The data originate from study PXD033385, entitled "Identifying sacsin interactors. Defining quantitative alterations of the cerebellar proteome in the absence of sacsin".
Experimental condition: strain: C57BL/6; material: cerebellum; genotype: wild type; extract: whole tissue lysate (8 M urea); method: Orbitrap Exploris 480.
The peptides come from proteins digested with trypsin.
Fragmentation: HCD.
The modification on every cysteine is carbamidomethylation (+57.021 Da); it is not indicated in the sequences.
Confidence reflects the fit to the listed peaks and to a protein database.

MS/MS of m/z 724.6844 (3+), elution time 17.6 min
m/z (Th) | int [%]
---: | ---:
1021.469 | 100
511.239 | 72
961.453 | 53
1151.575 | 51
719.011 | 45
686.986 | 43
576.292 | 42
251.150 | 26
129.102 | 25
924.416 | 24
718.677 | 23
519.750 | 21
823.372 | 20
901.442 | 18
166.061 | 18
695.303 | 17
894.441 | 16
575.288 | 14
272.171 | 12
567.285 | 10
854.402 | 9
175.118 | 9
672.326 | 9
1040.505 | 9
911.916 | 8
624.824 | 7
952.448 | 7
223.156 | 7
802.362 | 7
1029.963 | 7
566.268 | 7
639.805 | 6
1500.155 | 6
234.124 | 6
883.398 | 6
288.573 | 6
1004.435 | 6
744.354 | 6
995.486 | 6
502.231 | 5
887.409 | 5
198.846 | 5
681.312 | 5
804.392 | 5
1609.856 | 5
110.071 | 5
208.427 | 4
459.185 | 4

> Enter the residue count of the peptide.
The peptide is 18 residues long.

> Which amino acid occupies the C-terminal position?
R, that is, arginine.

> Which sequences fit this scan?
IHVDRGSEEKPTQENNYR (99%)

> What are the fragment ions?
175.118 -> y1+, 566.268 -> y4+, 695.303 -> y5+, 823.372 -> y6+, 924.416 -> y7+, 1021.469 -> y8+, 511.239 -> y8++, 575.288 -> y9++, 639.805 -> y10++, 854.402 -> y14++, 911.916 -> y15++, 961.453 -> y16++, 686.986 -> y17+++, 251.150 -> b2+, 894.441 -> b8+, 1151.575 -> b10+, 576.292 -> b10++, 624.824 -> b11++, 1004.435 -> y8-NH3+, 502.231 -> y8-H2O++, 952.448 -> y16-H2O++, 567.285 -> b10-H2O++, 223.156 -> a2+, 718.677 -> prec-H2O+++, 719.011 -> prec-NH3+++, 110.071 -> imm. H